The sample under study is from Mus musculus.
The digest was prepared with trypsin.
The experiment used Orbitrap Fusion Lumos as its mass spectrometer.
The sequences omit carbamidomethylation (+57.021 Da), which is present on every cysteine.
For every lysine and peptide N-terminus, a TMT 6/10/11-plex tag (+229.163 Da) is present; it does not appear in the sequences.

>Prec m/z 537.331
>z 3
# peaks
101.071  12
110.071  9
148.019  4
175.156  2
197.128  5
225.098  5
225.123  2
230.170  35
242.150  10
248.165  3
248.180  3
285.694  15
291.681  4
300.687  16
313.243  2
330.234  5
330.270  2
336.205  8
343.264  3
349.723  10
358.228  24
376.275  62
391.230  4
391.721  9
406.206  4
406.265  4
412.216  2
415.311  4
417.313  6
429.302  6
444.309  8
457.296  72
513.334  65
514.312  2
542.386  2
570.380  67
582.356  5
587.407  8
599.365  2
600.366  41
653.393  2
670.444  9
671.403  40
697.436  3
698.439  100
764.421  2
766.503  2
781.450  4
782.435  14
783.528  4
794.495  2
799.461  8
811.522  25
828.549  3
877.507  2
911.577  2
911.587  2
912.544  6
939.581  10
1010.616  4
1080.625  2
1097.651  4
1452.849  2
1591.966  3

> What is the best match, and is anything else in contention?
QVLQLQASHK
Confidence: 0.99

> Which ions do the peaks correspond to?
698.439 is b4 | 457.296 is b2 | 570.380 is b3 | 513.334 is y2 | 376.275 is y1 | 600.366 is y3 | 671.403 is y4 | 230.170 is whole tag | 811.522 is b5 | 358.228 is b1 | 300.687 is y3 2+ | 782.435 is y5-NH3 | 101.071 is Imm-Q | 242.150 is internal LQ | 939.581 is b6 | 670.444 is a4 | 391.721 is y5-NH3 2+ | 110.071 is Imm-H | 336.205 is y4 2+ | 799.461 is y5 | 912.544 is y6 | 429.302 is a2 | 330.234 is a1 | 582.356 is y3-H2O | 225.098 is internal SH | 783.528 is a5 | 1010.616 is b7 | 781.450 is y5-H2O | 1097.651 is b8 | 291.681 is y3-H2O 2+ | 391.230 is y5-H2O 2+ | 542.386 is a3 | 1080.625 is b8-NH3 | 653.393 is y4-H2O | 794.495 is b5-NH3 | 911.587 is a6

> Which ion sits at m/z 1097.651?
It is b8 at m/z 1097.651: the first 8 residues (QVLQLQAS), charge 1+.

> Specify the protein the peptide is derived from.
Ribosome-binding protein 1 (Rrbp1, Q99PL5), residues 1068 to 1077 (shared; other genes: 1).

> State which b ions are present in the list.
b1, b2, b3, b4, b5, b6, b7 and b8.

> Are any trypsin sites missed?
None were missed.